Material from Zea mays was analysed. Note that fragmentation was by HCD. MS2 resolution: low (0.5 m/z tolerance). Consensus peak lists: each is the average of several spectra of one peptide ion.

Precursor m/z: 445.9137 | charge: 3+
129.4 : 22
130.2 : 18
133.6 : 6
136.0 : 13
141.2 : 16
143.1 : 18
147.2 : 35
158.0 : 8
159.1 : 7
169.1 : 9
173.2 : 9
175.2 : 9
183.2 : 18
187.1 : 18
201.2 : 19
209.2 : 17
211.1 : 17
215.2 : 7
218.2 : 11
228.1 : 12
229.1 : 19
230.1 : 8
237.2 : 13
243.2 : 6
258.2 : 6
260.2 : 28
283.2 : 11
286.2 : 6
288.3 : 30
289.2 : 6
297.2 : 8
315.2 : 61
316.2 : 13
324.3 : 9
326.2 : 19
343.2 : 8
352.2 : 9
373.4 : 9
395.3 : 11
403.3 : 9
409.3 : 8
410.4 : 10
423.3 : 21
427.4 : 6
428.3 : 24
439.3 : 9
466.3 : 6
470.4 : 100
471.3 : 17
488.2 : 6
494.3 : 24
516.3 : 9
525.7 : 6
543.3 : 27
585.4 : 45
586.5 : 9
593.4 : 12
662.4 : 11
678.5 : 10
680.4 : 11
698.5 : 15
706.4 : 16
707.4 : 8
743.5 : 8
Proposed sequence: ADVHAVSLDLPAK (0.99)
Modifications: none | Molecular formula: C59H98N16O19 | Calculated monoisotopic mass: 1334.7194 Da | Matched intensity: 36% | Order not shown by the fragments: A1-D2
Fragment annotation:
- y1, 147.2
- y2, 218.2
- y3, 315.2
- y3++, 158.0
- y4, 428.3
- y5, 543.3
- y7, 743.5
- y10++, 525.7
- b2, 187.1
- b3, 286.2
- b4, 423.3
- b5, 494.3
- b6, 593.4
- b7, 680.4
- y2-NH3, 201.2
- b2-H2O, 169.1
- b6-H2O++, 288.3
- b7-H2O, 662.4
- a3, 258.2
- a5, 466.3
- b6++ or y3-H2O, 297.2